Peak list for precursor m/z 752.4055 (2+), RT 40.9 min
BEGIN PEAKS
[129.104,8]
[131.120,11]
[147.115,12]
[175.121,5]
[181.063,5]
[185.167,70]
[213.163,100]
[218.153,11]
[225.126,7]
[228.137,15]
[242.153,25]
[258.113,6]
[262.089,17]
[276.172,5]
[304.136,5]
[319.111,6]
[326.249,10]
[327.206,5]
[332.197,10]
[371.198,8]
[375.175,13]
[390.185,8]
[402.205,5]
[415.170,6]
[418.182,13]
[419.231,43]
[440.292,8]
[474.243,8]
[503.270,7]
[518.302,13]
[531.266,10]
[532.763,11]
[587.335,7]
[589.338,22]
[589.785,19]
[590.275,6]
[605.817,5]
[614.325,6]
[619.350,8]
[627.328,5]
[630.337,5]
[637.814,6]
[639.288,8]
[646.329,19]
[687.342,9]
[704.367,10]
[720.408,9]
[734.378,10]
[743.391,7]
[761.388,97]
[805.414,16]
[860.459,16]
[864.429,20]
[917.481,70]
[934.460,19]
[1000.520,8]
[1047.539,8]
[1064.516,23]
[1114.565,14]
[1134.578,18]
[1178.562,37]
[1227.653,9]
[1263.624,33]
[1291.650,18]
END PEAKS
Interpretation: IVINM[+15.9949]GVGDAVSNAK, high
Modifications: oxidation on M5; Monoisotopic mass: 1502.7763 Da; Explained intensity: 75%; Bond coverage: 13 of 14; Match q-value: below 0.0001; Measured neutral mass: 1502.796 Da; Order not fixed by the main ion series: I1-V2
Fragment annotation:
* 129.104 = y1-H2O
* 147.115 = y1
* 185.167 = a2
* 213.163 = b2
* 218.153 = y2
* 228.137 = internal IN
* 262.089 = internal NM[+15.9949]
* 304.136 = internal M[+15.9949]GV
* 319.111 = internal NM[+15.9949]G
* 326.249 = b3
* 327.206 = internal VIN
* 332.197 = y3
* 375.175 = internal INM[+15.9949]
* 402.205 = y4-NH3
* 418.182 = internal NM[+15.9949]GV
* 419.231 = y4
* 440.292 = b4
* 474.243 = internal VINM[+15.9949]
* 518.302 = y5
* 532.763 = y11^2+
* 587.335 = b5
* 589.338 = y6
* 589.785 = y12^2+
* 614.325 = y13-CH4SO^2+
* 627.328 = b6-NH3
* 637.814 = y13-NH3^2+
* 646.329 = y13^2+
* 687.342 = y7-NH3
* 704.367 = y7
* 720.408 = p-CH4SO^2+
* 761.388 = y8
* 860.459 = y9
* 917.481 = y10
* 1000.520 = y11-CH4SO
* 1064.516 = y11
* 1114.565 = y12-CH4SO
* 1178.562 = y12
* 1227.653 = y13-CH4SO
* 1291.650 = y13
Further peaks fit a co-eluting peptide: IQESLEADTIETR, charge 2, m/z 752.88; its peaks: y1 175.121, b2 242.153, y2 276.172, b3 371.198, y5 619.350, y6 734.378, y7 805.414, y8 934.460, y9 1047.539, y10 1134.578, y11 1263.624

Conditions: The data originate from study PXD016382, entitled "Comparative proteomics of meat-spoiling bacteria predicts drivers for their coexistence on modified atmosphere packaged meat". Recorded for this sample: material: bacterial cells; medium: meat simulation medium; time: exponential growth phase. Digestion enzyme: trypsin. MS instrument: Q Exactive HF-X | fragmentation: HCD.